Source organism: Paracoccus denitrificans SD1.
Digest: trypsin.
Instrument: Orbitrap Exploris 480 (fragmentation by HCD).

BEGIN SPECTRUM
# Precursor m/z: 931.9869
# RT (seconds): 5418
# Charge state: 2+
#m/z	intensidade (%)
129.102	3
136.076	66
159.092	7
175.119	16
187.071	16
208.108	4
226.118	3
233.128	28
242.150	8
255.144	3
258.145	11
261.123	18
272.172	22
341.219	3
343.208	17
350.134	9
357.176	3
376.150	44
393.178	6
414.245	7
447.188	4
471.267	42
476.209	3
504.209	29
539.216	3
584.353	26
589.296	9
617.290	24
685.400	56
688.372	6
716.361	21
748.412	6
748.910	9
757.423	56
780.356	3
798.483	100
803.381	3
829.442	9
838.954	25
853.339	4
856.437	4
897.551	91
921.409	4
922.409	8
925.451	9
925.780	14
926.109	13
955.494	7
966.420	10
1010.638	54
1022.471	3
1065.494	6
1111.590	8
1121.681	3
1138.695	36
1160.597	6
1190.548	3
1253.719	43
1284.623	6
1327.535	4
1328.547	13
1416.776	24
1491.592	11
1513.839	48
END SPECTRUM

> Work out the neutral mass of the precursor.
1861.959 Da, the result of (m/z minus 1.00728) times 2.

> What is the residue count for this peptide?
17 residues long.

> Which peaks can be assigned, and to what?
136.076	Y immonium
175.119	y1
187.071	b2
233.128	internal YP-28
242.150	internal QL
255.144	y2-17
261.123	internal YP
272.172	y2
341.219	internal QLV
343.208	y3
350.134	b3
357.176	internal DQL
376.150	internal PYD
414.245	y4
447.188	b4
471.267	y5
504.209	internal PYDQ
539.216	internal YPYD
584.353	y6
617.290	internal PYDQL
685.400	y7
716.361	internal PYDQLV
748.412	y14-18^2+
748.910	y14-17^2+
757.423	y14^2+
798.483	y8
838.954	y15^2+
853.339	b7
897.551	y9
966.420	b8
1010.638	y10
1065.494	b9
1138.695	y11
1253.719	y12
1416.776	y13
1513.839	y14

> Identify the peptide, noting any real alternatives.
GEYPYDQLVLTLGAAPR (high, 99%)

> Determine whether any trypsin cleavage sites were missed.
No, none.

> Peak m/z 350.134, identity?
m/z 350.134 corresponds to b3, i.e. the first 3 residues (GEY), charge 1+.

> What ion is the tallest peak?
The peak at m/z 798.483 is assigned to y8, which represents the last 8 residues (LTLGAAPR), charge 1+.